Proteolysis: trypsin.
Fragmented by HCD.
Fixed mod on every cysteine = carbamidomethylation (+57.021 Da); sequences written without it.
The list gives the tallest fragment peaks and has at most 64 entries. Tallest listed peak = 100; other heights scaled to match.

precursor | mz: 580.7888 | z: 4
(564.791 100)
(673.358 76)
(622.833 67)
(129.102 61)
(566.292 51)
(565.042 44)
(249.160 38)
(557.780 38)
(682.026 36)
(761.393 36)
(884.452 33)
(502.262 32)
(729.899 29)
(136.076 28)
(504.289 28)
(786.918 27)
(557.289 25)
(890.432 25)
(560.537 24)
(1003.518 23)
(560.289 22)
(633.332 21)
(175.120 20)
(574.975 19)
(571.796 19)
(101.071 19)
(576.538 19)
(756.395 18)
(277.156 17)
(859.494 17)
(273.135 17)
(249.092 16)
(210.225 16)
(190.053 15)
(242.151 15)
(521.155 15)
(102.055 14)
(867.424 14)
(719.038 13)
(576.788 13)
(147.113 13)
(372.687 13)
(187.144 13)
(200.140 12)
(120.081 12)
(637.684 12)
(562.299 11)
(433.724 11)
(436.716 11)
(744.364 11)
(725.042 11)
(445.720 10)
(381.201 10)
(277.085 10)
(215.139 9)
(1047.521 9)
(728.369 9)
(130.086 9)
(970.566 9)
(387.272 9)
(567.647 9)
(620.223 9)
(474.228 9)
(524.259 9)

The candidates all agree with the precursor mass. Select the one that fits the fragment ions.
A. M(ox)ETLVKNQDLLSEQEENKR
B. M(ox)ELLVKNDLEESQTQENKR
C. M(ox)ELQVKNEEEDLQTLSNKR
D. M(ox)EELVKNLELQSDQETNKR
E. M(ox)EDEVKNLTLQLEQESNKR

Result: E, M(ox)EDEVKNLTLQLEQESNKR. Matches (b and y ions) = 4 for A, 4 for B, 5 for C, 6 for D and 20 for E.

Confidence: 0.99
Assignments: Imm-Q = 101.071 | Imm-E = 102.055 | y1+ = 175.120 | internal LT-CO = 187.144 | internal LT = 215.139 | internal LQ = 242.151 | a2+ = 249.092 | b2+ = 277.085 | y6-NH3++ = 372.687 | y6++ = 381.201 | y7-H2O++ = 436.716 | y7++ = 445.720 | y8++ = 502.262 | y4+ = 504.289 | b4+ = 521.155 | y9-H2O++ = 557.289 | y9-NH3++ = 557.780 | precursor-CH4SO++++ = 564.791 | precursor-CH4SO++++ isotope = 565.042 | y9++ = 566.292 | y14+++ = 567.647 | precursor-NH3++++ = 576.538 | precursor-NH3++++ isotope = 576.788 | b5+ = 620.223 | y10++ = 622.833 | y5+ = 633.332 | y11++ = 673.358 | y17+++ = 682.026 | y18+++ = 725.042 | y12++ = 729.899 | y6-NH3+ = 744.364 | y6+ = 761.393 | y13++ = 786.918 | y7+ = 890.432 | y8+ = 1003.518